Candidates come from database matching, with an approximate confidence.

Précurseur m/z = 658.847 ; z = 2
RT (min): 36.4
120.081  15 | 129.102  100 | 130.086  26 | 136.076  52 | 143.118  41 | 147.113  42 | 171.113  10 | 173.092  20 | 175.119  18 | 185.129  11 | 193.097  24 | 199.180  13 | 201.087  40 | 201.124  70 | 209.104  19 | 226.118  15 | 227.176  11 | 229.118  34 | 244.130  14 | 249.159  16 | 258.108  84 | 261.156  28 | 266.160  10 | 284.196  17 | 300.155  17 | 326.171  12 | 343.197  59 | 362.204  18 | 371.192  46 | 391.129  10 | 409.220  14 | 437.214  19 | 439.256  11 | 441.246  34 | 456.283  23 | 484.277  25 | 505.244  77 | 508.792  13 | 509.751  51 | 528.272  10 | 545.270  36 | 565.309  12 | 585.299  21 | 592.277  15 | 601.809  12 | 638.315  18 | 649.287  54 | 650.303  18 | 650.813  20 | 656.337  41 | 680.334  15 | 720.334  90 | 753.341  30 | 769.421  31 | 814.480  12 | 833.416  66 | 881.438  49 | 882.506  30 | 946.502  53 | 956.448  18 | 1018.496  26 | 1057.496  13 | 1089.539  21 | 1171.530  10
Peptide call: AEGILIAGSPGM[Oxidation]GK
Probability correct: 0.98
Elemental formula: C56H97N15O19S
Theoretical neutral mass: 1315.6806 Da
Precursor neutral mass: 1315.679 Da
Residues the ladder does not order: A1-E2, A7-G8, P10-G13
Assignments: 129.102 [y1-H2O], 130.086 [y1-NH3], 147.113 [y1], 173.092 [a2], 201.087 [b2], 258.108 [b3], 284.196 [internal GIL], 300.155 [internal EGI], 343.197 [a4], 371.192 [b4], 441.246 [y5-CH4SO], 456.283 [a5], 484.277 [b5], 505.244 [y5], 585.299 [y7-CH4SO], 592.277 [y6], 656.337 [y8-CH4SO], 720.334 [y8], 769.421 [y9-CH4SO], 833.416 [y9], 882.506 [y10-CH4SO], 946.502 [y10]

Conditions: Experimental condition: organism: Metallosphaera javensis and Candidatus Micrarchaeota ARM-1; material: whole cells; treatment: co-culture with symbiont ARM-1. The peptides result from digestion with trypsin. Instrument: Orbitrap Exploris 480; fragmentation: HCD.